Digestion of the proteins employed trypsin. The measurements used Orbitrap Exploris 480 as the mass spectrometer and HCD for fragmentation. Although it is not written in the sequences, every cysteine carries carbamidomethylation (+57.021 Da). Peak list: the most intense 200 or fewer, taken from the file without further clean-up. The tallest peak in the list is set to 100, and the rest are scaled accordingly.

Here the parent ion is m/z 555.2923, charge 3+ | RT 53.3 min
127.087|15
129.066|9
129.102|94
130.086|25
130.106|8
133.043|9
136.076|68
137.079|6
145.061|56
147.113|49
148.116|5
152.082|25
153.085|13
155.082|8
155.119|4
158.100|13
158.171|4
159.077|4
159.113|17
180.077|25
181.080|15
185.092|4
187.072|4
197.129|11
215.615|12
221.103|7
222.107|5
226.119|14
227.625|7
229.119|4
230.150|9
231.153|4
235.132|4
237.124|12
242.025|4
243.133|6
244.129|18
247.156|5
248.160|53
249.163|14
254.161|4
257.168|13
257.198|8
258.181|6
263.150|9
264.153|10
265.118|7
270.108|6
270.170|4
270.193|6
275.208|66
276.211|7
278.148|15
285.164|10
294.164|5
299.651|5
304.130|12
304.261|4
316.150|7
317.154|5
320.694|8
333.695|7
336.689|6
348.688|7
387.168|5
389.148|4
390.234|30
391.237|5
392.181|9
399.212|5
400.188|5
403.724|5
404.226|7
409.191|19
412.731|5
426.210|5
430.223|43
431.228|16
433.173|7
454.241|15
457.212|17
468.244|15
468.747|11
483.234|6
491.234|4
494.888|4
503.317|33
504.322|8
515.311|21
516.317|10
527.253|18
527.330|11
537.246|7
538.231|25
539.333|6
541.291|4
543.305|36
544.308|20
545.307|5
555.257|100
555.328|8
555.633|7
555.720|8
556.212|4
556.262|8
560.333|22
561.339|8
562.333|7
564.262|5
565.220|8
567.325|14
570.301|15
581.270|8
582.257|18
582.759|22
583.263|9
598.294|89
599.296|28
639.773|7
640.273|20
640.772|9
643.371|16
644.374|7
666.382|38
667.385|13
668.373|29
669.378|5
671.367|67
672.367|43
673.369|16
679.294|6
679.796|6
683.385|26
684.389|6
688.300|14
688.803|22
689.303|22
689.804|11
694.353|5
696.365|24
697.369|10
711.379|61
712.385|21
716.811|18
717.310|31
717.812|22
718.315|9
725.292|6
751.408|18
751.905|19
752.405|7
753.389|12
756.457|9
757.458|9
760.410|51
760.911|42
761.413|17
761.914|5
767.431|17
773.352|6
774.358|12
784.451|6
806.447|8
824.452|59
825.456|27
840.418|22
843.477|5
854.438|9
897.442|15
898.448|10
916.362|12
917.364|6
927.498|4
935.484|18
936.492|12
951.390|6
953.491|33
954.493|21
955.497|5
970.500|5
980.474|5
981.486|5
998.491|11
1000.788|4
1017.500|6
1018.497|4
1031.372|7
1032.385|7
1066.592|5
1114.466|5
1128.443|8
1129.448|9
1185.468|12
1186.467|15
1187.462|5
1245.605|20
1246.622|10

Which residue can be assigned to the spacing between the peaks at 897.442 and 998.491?
The gap is 101.049, which matches threonine (T), residue mass 101.048.

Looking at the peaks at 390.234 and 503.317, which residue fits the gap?
The separation is 113.083, consistent with leucine or isoleucine (L/I) at residue mass 113.084.

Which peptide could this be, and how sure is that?
* [+43.0058]-TPREAIEGTYIDKK	fairly confident, 90%

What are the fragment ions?
147.11: y1, 275.21: y2, 390.23: y3, 503.32: y4, 666.38: y5, 333.70: y5^2+, 767.43: y6, 824.45: y7, 412.73: y7^2+, 953.49: y8, 760.41: y13^2+, 145.06: b1, 527.25: b4, 598.29: b5, 299.65: b5^2+, 711.38: b6, 840.42: b7, 897.44: b8, 998.49: b9, 129.10: y1-H2O, 130.09: y1-NH3, 257.20: y2-H2O, 258.18: y2-NH3, 806.45: y7-H2O, 403.72: y7-H2O^2+, 935.48: y8-H2O, 468.24: y8-H2O^2+, 751.41: y13-H2O^2+, 694.35: b6-NH3, 980.47: b9-H2O, 491.23: b9-NH3^2+, 570.30: a5, 683.39: a6, 970.50: a9, 159.08: internal-GT, 187.07: internal-EG, 229.12: internal-ID, 237.12: internal-TY-CO, 243.13: internal-IE, 244.13: internal-DK, 254.16: internal-PR, 265.12: internal-TY, 392.18: internal-YID, 454.24: internal-PREA, 567.33: internal-PREAI, 696.37: internal-PREAIE, 136.08: immonium Y, 130.11: y1-H2O isotope, 137.08: immonium Y isotope, 148.12: y1 isotope, 276.21: y2 isotope, 391.24: y3 isotope, 468.75: y8-H2O^2+ isotope, 504.32: y4 isotope, 599.30: b5 isotope, 667.39: y5 isotope, 684.39: a6 isotope, 697.37: internal-PREAIE isotope, 712.39: b6 isotope, 751.91: y13-H2O^2+ isotope, 752.41: y13-H2O^2+ 2nd isotope, 760.91: y13^2+ isotope, 761.41: y13^2+ 2nd isotope, 761.91: y13^2+ 3rd isotope, 825.46: y7 isotope, 898.45: b8 isotope, 936.49: y8-H2O isotope, 954.49: y8 isotope, 955.50: y8 2nd isotope, 981.49: b9-H2O isotope

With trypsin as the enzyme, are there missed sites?
The count is 2, after R3 and K13.

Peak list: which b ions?
b1, b4, b5, b6, b7, b8 and b9.

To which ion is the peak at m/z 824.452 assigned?
The ion at m/z 824.452 is y7, corresponding to the last 7 residues (GTYIDKK), charge 1+.